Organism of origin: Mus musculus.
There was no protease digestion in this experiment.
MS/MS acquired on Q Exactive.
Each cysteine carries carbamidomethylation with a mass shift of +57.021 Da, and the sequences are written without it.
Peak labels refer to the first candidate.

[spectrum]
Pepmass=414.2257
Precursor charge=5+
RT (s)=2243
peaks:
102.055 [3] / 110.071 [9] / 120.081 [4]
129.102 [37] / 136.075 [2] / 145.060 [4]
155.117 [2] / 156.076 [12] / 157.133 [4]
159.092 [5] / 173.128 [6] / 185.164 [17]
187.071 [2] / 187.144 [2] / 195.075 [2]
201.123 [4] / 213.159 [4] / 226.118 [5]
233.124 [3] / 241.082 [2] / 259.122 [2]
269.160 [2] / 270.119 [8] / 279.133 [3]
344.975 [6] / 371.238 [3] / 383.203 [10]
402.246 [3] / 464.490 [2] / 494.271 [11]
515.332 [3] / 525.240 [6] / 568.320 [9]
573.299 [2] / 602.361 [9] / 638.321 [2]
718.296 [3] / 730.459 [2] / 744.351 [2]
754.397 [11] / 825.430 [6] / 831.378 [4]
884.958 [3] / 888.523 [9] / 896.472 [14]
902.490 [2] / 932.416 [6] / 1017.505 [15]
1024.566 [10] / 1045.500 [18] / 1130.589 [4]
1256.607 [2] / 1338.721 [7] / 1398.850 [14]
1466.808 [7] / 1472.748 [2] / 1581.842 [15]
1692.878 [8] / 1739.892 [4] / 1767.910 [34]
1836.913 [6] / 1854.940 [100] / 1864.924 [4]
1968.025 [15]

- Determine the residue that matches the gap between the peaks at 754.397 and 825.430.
  Gap 71.033: alanine (A), residue mass 71.037.

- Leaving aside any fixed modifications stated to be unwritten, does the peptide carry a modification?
  No, none.

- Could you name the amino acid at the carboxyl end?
  Histidine (H)

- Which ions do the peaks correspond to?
  1854.940,y18
1767.910,y17
185.164,a2
1968.025,y19
1581.842,y15
896.472,y9
156.076,y1
754.397,y7
494.271,y5-NH3
383.203,y4
1024.566,y10
568.320,y6
110.071,H immonium
1692.878,y16-H2O
270.119,y3
1338.721,y13
1466.808,y14
825.430,y8
173.128,LS-CO internal
159.092,W immonium
145.060,SG internal
201.123,LS internal
213.159,b2
102.055,E immonium
187.071,GE internal

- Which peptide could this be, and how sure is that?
  VLSGEDKSNIKAAWGKIGGH
Confidence: 99%
Runners-up: -

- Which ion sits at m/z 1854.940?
  m/z 1854.940 is assigned as y18, that is, the last 18 residues (SGEDKSNIKAAWGKIGGH), charge 1+.

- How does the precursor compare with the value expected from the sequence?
  By calculation the m/z is 414.2255, which means an error of +0.6 ppm.

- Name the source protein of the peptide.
  Hemoglobin subunit alpha (Hba, P01942), residues 2 to 21; it is shared, with other genes numbering 5.